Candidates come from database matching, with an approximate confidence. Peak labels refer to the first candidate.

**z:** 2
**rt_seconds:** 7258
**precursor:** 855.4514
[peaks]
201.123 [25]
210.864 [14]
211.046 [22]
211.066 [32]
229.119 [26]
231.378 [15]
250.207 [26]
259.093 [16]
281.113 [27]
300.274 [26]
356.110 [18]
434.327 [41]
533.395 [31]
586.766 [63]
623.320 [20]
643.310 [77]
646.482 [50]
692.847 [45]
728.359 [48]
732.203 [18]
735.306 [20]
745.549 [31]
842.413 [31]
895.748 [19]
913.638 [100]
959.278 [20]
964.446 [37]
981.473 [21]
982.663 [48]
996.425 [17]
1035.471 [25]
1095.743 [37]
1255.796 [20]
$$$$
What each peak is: y4 (434.33) | y5 +V (533.40) | y6 +I (646.48) | y7 +V (745.55) | y9 +PA (913.64) | y10-H3PO4 (982.66) | y11-H3PO4 (1095.74)
First choice: NAGNC[Carbamidomethyl]LS[Phospho]PAVIVGLLK[Label:2H(4)]
Confidence: near certain
Mods: carbamidomethylation on C5, phosphorylation on S7 and a SILAC label on K16
Chemical formula: C71H121[2H]4N20O24PS
Backbone bonds with an ion: 5 of 15
Protein: D-3-phosphoglycerate dehydrogenase (PHGDH, O43175)
Neutral mass: 1708.888 Da

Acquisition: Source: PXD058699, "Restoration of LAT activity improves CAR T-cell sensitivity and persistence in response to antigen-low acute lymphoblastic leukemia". The biological material was derived from Homo sapiens. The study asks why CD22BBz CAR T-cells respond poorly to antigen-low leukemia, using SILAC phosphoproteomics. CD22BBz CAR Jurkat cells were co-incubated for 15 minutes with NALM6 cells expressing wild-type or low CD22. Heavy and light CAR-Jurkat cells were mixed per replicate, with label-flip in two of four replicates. Conditions of this sample: strain: Jurkat (CD22BBz CAR clone) co-incubated with NALM6; material: cells; time: 15 min co-incubation; extract: phosphopeptides (TiO2 and Fe-NTA enrichment); fraction: high pH fraction 5. Proteolytic enzyme: trypsin. Tandem mass spectra were obtained on Q Exactive HF-X by means of HCD fragmentation.